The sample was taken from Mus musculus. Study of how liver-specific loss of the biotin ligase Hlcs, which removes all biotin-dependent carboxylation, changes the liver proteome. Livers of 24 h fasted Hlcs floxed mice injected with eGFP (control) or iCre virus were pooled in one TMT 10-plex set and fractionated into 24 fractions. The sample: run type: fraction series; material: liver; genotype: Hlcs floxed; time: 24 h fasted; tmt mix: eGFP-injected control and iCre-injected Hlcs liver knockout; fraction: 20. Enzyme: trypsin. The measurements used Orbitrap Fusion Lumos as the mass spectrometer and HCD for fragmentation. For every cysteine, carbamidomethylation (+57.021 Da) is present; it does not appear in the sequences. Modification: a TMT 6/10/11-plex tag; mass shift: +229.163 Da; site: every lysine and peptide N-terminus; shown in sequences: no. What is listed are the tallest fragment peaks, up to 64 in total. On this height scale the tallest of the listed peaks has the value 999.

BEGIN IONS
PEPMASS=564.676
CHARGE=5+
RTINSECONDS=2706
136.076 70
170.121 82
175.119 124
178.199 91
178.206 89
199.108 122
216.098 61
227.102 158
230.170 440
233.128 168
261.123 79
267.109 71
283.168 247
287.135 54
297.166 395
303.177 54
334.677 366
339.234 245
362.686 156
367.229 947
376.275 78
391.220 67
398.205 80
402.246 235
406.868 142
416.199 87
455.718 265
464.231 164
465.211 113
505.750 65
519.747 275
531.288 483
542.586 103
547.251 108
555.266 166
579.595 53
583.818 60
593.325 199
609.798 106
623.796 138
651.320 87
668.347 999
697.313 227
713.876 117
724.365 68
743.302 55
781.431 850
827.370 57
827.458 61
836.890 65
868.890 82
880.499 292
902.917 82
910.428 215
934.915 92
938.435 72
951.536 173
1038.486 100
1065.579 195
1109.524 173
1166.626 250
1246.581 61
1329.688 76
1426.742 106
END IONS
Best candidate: HPEMADQAHM(ox)PYTNAVIHEVQR, probability 99%
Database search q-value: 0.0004
Order taken from the database: P2-E3
Peak annotations:
Imm-Y	136.076
y(1)	175.119
int(PE-CO)	199.108
int(TN)	216.098
int(PE)	227.102
cleaved tag	230.170
int(PY-CO)	233.128
int(PY)	261.123
int(HE)	267.109
int(TNA)	287.135
b(3)(2+)	297.166
y(2)	303.177
y(5)(2+)	334.677
a(1)	339.234
b(4)(2+)	362.686
b(1)	367.229
y(6)(2+)	391.220
b(5)(2+)	398.205
y(3)	402.246
b(9)(3+)	416.199
b(6)(2+)	455.718
b(10)(3+)	465.211
b(7)(2+)	519.747
y(4)	531.288
int(PYTNA)	547.251
b(8)(2+)	555.266
y(10)(2+)	583.818
b(3)	593.325
b(9)(2+)	623.796
y(5)-NH3	651.320
y(5)	668.347
b(10)(2+)	697.313
y(12)(2+)	713.876
b(4)	724.365
y(6)	781.431
b(12)(2+)	827.370
b(13)-H2O(2+)	868.890
y(7)	880.499
b(6)	910.428
b(14)(2+)	934.915
y(8)	951.536
b(7)	1038.486
y(9)	1065.579
b(8)	1109.524
y(10)	1166.626
b(9)	1246.581
y(11)	1329.688
y(12)	1426.742